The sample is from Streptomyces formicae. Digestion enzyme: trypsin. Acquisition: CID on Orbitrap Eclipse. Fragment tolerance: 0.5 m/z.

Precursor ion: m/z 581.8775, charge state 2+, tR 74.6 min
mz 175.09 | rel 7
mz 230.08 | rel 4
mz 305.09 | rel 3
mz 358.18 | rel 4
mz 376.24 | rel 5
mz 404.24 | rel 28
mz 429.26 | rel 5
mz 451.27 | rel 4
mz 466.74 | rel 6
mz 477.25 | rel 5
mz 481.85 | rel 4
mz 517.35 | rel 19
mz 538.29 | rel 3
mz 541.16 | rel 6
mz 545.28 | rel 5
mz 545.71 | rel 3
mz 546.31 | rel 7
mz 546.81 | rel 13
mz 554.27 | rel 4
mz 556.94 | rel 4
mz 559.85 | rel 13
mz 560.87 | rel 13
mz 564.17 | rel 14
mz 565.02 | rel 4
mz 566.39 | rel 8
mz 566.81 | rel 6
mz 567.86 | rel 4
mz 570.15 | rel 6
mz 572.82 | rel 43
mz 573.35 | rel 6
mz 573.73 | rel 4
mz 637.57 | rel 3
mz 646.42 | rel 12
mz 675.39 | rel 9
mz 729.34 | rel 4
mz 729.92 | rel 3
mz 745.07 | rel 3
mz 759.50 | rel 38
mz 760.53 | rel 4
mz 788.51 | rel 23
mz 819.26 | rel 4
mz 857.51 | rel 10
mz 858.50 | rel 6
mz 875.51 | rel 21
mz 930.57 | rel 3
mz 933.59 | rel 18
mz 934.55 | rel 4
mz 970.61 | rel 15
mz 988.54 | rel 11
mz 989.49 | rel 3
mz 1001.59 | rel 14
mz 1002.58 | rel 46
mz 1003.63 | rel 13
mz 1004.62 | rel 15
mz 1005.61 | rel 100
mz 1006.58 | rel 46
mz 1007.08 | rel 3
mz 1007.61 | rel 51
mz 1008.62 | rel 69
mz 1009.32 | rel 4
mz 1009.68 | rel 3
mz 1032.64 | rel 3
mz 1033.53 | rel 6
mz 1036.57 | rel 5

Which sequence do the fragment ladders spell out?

Given a precursor m/z of 581.8775 and a charge of 2+, the neutral mass equals 1161.740 Da.

y series from the C-terminal end, starting value H2O + H+ (19.018):
y1 175.09: +156.07 = R
y? 545.28: +370.19 = residues left unassigned
y? 646.42: +101.14 = T
y? 759.50: +113.08 = L/I
Remainder from the last y ion to MH+: 403.25 = V with the terminal +304.21

Reading the b ions from the N-terminus, with a proton (1.007) as the start:
b1 404.24: +403.23 = V with the terminal +304.21
b2 517.35: +113.11 = L/I
b4 675.39: +158.04 = a gap consistent with A + S, or G + T
b5 788.51: +113.12 = L/I
b6 875.51: +87.00 = S
b7 988.54: +113.03 = L/I
From the final b ion to the whole peptide (MH+ minus water): 156.20 = R

Between the cleavages of b 675.39 and y 545.28, by the precursor mass: 56.91 = G

For the matched peptide, [TMTpro]-VLTGLSIR, the calculated mass is 1161.741 Da. Note that the steps do not separate L from I.

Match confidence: 99%
Annotation: 572.82 parent-H2O^2, 759.50 y7, 404.24 b1, 788.51 b5, 875.51 b6, 517.35 b2, 970.61 b7-H2O, 646.42 y6, 988.54 b7, 857.51 b6-H2O, 675.39 b4, 175.09 y1, 858.50 b6-H2O 13C, 376.24 a1, 545.28 y5, 358.18 y3-NH3, 989.49 b7 13C